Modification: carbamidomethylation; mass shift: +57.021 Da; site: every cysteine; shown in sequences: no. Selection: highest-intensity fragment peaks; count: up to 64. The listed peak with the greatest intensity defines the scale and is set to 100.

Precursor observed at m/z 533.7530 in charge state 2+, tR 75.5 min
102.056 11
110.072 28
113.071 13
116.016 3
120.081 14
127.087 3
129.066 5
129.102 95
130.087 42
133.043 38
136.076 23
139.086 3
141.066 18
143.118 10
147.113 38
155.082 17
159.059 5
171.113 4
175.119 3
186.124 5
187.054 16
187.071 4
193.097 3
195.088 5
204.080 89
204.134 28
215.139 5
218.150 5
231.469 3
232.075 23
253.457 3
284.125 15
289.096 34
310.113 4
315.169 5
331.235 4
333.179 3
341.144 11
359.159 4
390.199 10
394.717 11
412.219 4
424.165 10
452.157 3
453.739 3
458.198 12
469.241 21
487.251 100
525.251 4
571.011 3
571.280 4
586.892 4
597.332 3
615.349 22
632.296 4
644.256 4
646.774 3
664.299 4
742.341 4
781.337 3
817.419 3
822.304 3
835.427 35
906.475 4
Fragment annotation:
- 147.113: y1 +K
- 204.134: y2 +G
- 333.179: y3 +E
- 390.199: y4 +G
- 487.251: y5 +P
- 615.349: y6 +K
- 835.427: y8 +GY
- 906.475: y9 +A
- 453.739: y9^2
- 232.075: b2 +CA
- 289.096: b3 +G
- 452.157: b4 +Y
- 129.102: y1-H2O
- 130.087: y1-NH3
- 186.124: y2-H2O
- 315.169: y3-H2O
- 469.241: y5-H2O
- 597.332: y6-H2O
- 817.419: y8-H2O
- 359.159: b7-NH3^2
- 133.043: a1
- 204.080: a2
- 424.165: a4
- 127.087: internal-PG-CO
- 129.066: internal-AG
- 155.082: internal-PG
- 187.071: internal-GE
- 284.125: internal-PGE
- 341.144: internal-PGEG
- 412.219: internal-KPGE
- 102.056: immonium E
- 136.076: immonium Y
Top hit: CAGYKPGEGK
Conf.: confident, 99%
Other possibilities: n/a
Cleavages seen: 9 of 9; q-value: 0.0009; Taxon: Bos taurus; Termini: one end was not made by the enzyme; Order not fixed by the main ion series: none

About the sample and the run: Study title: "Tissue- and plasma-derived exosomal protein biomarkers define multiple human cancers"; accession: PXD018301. Species in the dataset: Homo sapiens and Mus musculus. Enzyme: trypsin. Ion dissociation was performed by HCD.